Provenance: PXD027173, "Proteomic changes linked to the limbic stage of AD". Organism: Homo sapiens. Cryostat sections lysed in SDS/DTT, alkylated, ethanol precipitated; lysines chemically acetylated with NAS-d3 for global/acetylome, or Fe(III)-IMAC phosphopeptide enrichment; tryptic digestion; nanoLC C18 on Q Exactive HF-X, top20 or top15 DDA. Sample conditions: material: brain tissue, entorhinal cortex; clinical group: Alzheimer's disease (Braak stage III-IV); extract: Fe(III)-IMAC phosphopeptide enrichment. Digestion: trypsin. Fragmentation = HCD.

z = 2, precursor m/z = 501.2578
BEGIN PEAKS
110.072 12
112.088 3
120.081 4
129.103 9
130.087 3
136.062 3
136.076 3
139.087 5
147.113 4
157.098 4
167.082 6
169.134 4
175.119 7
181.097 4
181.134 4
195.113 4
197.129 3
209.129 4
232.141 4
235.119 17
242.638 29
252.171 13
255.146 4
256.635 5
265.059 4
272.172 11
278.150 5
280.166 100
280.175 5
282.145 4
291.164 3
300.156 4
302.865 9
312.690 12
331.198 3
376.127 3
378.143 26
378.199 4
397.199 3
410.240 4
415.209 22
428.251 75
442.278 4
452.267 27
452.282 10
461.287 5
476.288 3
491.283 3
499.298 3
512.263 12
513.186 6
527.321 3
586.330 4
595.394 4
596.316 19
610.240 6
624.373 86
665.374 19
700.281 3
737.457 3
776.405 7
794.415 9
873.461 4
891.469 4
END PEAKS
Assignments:
147.113,y1
331.198,y3
428.251,y4
527.321,y5
624.373,y6
312.690,y6^2
737.457,y7
265.059,b2
378.143,b3
129.103,y1-H2O
130.087,y1-NH3
410.240,y4-H2O
167.082,b2-H3PO4
280.166,b3-H3PO4
476.288,b5-H3PO4
452.267,p-H3PO4^2
169.134,internal PV-CO
195.113,internal PP
197.129,internal PV
282.145,internal PPS
Peptide matches:
  S[+79.9663]PLPVPPSK | very strong
Intensity explained: 55%; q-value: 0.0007; Taxon: Homo sapiens